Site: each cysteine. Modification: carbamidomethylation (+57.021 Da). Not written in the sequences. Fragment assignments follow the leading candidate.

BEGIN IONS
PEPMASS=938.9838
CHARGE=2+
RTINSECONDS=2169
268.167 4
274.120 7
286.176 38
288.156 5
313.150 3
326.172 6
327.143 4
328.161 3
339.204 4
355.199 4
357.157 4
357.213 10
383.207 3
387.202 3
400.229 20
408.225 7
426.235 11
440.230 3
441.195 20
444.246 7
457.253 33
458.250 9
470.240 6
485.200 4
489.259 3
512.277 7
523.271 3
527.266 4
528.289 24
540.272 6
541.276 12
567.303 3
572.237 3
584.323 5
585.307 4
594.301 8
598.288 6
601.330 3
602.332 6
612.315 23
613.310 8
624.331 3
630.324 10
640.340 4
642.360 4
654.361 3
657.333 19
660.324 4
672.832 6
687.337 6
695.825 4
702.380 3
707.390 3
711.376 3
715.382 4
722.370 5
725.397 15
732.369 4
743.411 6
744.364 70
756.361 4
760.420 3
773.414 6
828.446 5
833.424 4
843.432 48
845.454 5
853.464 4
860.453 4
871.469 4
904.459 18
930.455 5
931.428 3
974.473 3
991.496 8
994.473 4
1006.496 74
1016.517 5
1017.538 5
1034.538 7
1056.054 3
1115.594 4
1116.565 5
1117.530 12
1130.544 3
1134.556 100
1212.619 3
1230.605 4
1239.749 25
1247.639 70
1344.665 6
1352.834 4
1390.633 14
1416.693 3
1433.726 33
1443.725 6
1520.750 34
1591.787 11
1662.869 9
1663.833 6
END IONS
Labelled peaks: 400.229 [y(4)], 457.253 [y(5) +G], 528.289 [y(6) +A], 657.333 [y(7) +E], 744.364 [y(8) +S], 843.432 [y(9) +V], 1006.496 [y(10) +Y], 1134.556 [y(11) +Q], 1247.639 [y(12) +L], 1433.726 [y(13) +W], 1520.750 [y(14) +S], 1591.787 [y(15) +A], 286.176 [b(3) +TLA], 357.213 [b(4) +A], 444.246 [b(5) +S], 630.324 [b(6) +W], 743.411 [b(7) +L], 871.469 [b(8) +Q], 1034.538 [b(9) +Y], 383.207 [y(4)-NH3], 440.230 [y(5)-NH3], 1117.530 [y(11)-NH3], 1230.605 [y(12)-NH3], 1416.693 [y(13)-NH3], 268.167 [b(3)-H2O], 339.204 [b(4)-H2O], 426.235 [b(5)-H2O], 612.315 [b(6)-H2O], 725.397 [b(7)-H2O], 853.464 [b(8)-H2O], 1016.517 [b(9)-H2O], 1115.594 [b(10)-H2O], 1116.565 [b(10)-NH3], 602.332 [a(6)], 274.120 [internal-SW], 387.202 [internal-SWL]
Interpretation: TLAASWLQYVSEAGPGAR 99%
Molecular formula: C84H129N23O26
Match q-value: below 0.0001
Protein match: Polyketide synthase type I (MXAN_4300, Q1D4E8)
Taxon: Myxococcus xanthus
Neutral mass: 1875.953 Da
Stretches of unproven order: T1-A3, P15-R18

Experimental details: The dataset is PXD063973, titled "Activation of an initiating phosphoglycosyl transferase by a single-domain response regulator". organism=Myxococcus xanthus DK 1622. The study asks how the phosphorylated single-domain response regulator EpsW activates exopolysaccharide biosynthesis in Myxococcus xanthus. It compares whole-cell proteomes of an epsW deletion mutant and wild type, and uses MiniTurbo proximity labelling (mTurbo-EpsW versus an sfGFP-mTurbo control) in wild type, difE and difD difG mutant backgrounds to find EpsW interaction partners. Sample conditions: strain: DK1622 background; material: cells. The protease used was trypsin. Setup: Orbitrap Exploris 480, HCD.